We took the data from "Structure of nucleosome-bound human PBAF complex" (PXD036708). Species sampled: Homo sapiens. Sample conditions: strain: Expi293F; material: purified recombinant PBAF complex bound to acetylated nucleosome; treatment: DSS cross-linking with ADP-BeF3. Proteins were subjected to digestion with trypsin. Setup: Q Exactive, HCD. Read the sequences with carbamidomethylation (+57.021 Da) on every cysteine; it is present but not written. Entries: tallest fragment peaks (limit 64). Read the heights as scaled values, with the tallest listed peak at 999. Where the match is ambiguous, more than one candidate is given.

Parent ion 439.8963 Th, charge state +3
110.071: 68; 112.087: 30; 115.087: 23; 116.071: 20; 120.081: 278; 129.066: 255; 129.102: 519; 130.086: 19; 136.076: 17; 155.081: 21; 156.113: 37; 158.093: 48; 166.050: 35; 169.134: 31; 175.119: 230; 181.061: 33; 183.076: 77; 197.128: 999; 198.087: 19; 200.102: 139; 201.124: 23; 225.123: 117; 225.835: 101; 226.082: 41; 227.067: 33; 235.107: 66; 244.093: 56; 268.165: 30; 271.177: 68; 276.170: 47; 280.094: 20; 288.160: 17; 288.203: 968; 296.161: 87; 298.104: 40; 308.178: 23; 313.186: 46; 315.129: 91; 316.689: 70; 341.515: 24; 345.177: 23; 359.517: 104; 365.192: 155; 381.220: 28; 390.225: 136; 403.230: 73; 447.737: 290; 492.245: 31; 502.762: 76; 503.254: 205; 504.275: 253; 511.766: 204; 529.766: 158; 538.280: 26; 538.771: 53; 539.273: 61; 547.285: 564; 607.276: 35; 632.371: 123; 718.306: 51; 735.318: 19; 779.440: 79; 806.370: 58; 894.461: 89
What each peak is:
175.119	y1 +R
288.203	y2 +L
403.230	y3 +D
504.275	y4 +T
632.371	y5 +K
316.689	y5(2+)
779.440	y6 +F
390.225	y6(2+)
894.461	y7 +D
447.737	y7(2+)
511.766	y8(2+) +Q
341.515	y8(3+)
547.285	y9(2+) +A
365.192	y9(3+)
225.123	b2 +[Glu->pyro-Glu]-EI
296.161	b3 +A
158.093	y1-NH3
271.177	y2-NH3
308.178	y5-NH3(2+)
381.220	y6-H2O(2+)
502.762	y8-H2O(2+)
503.254	y8-NH3(2+)
538.280	y9-H2O(2+)
538.771	y9-NH3(2+)
197.128	a2
268.165	a3
200.102	internal-AQ
244.093	internal-QD
276.170	internal-FK
313.186	internal-IAQ
315.129	internal-AQD
345.177	internal-KTD
492.245	internal-DFKT
112.087	Imm-R-NH3
120.081	Imm-F
539.273	y9-NH3(2+)+i
Peptide: [Glu->pyro-Glu]-EIAQDFKTDLR, probability 75%
Neutral mass: 1316.667 Da